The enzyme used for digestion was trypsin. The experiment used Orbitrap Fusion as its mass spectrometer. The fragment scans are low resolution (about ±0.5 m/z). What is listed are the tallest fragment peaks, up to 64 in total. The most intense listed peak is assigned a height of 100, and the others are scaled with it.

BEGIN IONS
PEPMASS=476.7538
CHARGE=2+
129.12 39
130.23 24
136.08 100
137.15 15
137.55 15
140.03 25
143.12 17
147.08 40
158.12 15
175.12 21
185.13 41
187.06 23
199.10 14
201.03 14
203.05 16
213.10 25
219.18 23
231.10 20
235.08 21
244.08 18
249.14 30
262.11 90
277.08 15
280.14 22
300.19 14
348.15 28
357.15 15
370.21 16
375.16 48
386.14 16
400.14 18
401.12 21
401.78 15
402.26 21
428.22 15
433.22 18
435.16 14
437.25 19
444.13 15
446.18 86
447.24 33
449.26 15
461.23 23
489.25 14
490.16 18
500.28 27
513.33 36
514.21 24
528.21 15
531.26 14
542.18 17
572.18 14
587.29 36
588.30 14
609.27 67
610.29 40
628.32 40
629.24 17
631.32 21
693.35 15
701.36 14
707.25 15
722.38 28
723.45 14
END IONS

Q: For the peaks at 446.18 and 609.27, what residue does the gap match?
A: The residue matching the gap of 163.09 is tyrosine (Y), residue mass 163.06.

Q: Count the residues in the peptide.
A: 8 residues long.

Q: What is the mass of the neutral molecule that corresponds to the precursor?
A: With 1.00728 as the proton mass, (m/z − 1.00728) × 2 = 951.493 Da.

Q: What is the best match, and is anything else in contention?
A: ETLYAIDK, 99%

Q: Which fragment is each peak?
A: 129.12 (y1-H2O); 136.08 (Imm-Y); 147.08 (y1); 203.05 (a2); 213.10 (b2-H2O); 231.10 (b2); 244.08 (y2-H2O); 262.11 (y2); 357.15 (y3-H2O); 375.16 (y3); 428.22 (y4-H2O); 446.18 (y4); 447.24 (y4 13C); 609.27 (y5); 722.38 (y6); 723.45 (y6 13C)

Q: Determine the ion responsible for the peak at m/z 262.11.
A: At m/z 262.11: y2, corresponding to the last 2 residues (DK), charge 1+.

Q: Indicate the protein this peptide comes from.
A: Transglutaminase-like (Tery_1534, Q115K9), residues 35 to 42.